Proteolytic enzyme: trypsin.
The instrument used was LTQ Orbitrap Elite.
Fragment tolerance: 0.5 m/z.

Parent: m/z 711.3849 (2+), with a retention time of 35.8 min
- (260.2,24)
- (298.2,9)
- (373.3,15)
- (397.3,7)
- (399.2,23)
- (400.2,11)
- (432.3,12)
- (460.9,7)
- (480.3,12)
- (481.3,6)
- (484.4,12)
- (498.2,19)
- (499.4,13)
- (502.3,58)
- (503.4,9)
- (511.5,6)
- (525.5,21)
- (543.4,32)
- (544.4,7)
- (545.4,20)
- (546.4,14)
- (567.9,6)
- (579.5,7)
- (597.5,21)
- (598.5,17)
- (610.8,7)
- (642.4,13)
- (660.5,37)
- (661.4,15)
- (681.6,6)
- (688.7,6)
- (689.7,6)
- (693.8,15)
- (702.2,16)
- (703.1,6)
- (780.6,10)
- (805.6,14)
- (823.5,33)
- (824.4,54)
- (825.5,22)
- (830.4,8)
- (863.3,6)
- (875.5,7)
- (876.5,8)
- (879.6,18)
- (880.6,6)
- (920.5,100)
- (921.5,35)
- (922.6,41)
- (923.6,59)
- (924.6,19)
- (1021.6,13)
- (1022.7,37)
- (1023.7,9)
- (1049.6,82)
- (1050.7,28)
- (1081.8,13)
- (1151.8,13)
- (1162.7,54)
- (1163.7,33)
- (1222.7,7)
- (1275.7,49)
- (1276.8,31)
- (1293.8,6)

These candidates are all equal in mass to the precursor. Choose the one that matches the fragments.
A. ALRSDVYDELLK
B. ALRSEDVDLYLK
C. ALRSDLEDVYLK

Choice A, ALRSDVYDELLK.

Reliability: 99%
Interpreted peaks:
y2: 260.2
y3: 373.3
b8++: 460.9
y4-H2O: 484.4
y4: 502.3
y4 isotope: 503.4
b5: 543.4
b5 isotope: 544.4
b6: 642.4
y6: 780.6
b7: 805.6
y7: 879.6
y7 isotope: 880.6
b8: 920.5
b8 isotope: 921.5
b9: 1049.6
b9 isotope: 1050.7
b10: 1162.7
b10 isotope: 1163.7
b11: 1275.7
b11 isotope: 1276.8